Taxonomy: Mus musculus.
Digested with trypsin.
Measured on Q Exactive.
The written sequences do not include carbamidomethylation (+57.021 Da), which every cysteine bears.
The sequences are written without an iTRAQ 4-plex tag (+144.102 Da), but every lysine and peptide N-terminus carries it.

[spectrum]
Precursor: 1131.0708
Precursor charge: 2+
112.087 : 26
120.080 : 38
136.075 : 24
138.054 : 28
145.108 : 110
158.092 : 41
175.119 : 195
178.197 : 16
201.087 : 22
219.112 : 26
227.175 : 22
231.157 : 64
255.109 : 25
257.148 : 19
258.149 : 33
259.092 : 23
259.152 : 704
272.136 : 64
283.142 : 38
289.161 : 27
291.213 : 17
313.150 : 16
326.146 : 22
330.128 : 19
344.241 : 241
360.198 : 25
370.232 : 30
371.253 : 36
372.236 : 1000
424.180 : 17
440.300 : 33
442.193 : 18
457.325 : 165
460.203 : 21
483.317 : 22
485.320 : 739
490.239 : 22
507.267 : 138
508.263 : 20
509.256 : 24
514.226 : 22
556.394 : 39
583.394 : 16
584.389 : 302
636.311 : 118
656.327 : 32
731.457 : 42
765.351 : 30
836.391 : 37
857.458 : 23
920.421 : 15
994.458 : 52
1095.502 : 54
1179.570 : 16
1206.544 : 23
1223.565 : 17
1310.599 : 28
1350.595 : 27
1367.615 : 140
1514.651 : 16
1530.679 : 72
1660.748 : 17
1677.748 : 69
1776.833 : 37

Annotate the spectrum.
175.119 → y1 +R
289.161 → y2 +N
360.198 → y3 +A
507.267 → y4 +F
636.311 → y5 +E
765.351 → y6 +E
836.391 → y7 +A
994.458 → y9 +GT
1095.502 → y10 +T
1223.565 → y11 +Q
1310.599 → y12 +S
1367.615 → y13 +G
1530.679 → y14 +Y
1677.748 → y15 +F
259.152 → b1 +N
372.236 → b2 +I
485.320 → b3 +I
584.389 → b4 +V
731.457 → b5 +F
158.092 → y1-NH3
272.136 → y2-NH3
490.239 → y4-NH3
1206.544 → y11-NH3
1350.595 → y13-NH3
231.157 → a1
344.241 → a2
457.325 → a3
556.394 → a4
201.087 → int AE
219.112 → int FA
227.175 → int II
259.092 → int EE
330.128 → int AEE
112.087 → immonium R-NH3
120.080 → immonium F
136.075 → immonium Y
145.108 → tag ion

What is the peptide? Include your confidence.
NIIVFYGSQTGTAEEFANR
Probability correct: 99%

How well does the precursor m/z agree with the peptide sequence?
Using the theoretical m/z of 1131.0696, one obtains an error of +1.1 ppm.

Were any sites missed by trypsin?
There are none.